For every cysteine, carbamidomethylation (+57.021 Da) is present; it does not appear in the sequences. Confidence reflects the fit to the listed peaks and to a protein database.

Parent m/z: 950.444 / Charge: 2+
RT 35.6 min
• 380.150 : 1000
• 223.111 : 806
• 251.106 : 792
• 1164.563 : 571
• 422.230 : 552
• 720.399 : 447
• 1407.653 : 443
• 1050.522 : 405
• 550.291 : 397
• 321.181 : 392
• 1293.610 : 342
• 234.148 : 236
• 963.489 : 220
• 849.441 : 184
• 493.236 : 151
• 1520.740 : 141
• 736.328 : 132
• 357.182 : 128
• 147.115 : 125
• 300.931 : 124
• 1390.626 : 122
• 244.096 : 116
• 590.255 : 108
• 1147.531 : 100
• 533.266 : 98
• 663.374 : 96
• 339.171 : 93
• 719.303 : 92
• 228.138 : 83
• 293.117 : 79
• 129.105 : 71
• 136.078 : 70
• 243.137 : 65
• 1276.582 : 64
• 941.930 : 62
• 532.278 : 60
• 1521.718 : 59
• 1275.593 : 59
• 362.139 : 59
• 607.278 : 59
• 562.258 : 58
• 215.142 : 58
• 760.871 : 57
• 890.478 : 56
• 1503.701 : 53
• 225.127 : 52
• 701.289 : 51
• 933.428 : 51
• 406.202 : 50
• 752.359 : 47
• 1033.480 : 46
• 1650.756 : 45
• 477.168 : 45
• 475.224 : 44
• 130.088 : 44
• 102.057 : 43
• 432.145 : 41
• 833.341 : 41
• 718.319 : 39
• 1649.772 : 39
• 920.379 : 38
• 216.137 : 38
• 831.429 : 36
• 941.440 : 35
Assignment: SYELNENSNEGLQTSSK [0.99]
Mods: none
Backbone bonds with an ion: 15 of 16
Measured neutral mass: 1898.873 Da
Stretches of unproven order: S1-Y2
Ion assignments: imm(E) (102.06); y(1)-H2O (129.11); y(1)-NH3 (130.09); imm(Y) (136.08); y(1) (147.12); internal EL-CO (215.14); y(2)-H2O (216.14); a(2) (223.11); internal EL-H2O (225.13); internal LN (228.14); y(2) (234.15); internal EL (243.14); internal NE (244.10); b(2) (251.11); internal YE (293.12); y(3) (321.18); internal ELN-H2O (339.17); internal ELN (357.18); b(3)-H2O (362.14); b(3) (380.15); internal YEL (406.20); y(4) (422.23); b(4)-H2O (475.22); b(4) (493.24); y(5)-H2O (532.28); y(5)-NH3 (533.27); y(5) (550.29); b(5)-NH3 (590.26); b(5) (607.28); y(6) (663.37); b(6)-H2O (718.32); b(6)-NH3 (719.30); y(7) (720.40); b(6) (736.33); y(14)-NH3(2+) (752.36); y(14)(2+) (760.87); y(8)-H2O (831.43); b(7)-NH3 (833.34); y(8) (849.44); b(8)-NH3 (920.38); p-H2O(2+) (941.44); p-NH3(2+) (941.93); y(9) (963.49); y(10) (1050.52); y(11)-NH3 (1147.53); y(11) (1164.56); y(12)-H2O (1275.59); y(12)-NH3 (1276.58); y(12) (1293.61); y(13)-NH3 (1390.63); y(13) (1407.65); y(14)-NH3 (1503.70); y(14) (1520.74); y(15) (1649.77)

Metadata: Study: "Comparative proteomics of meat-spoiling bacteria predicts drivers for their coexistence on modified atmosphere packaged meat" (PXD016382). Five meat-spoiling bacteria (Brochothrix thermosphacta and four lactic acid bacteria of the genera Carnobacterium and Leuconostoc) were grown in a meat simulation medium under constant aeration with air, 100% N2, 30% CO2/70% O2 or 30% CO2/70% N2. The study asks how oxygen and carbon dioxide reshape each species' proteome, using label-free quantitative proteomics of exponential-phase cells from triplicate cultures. Sample details: material: bacterial cells; medium: meat simulation medium; time: exponential growth phase. For digestion, trypsin was used. Mass spectrometer Q Exactive HF-X, fragmentation HCD.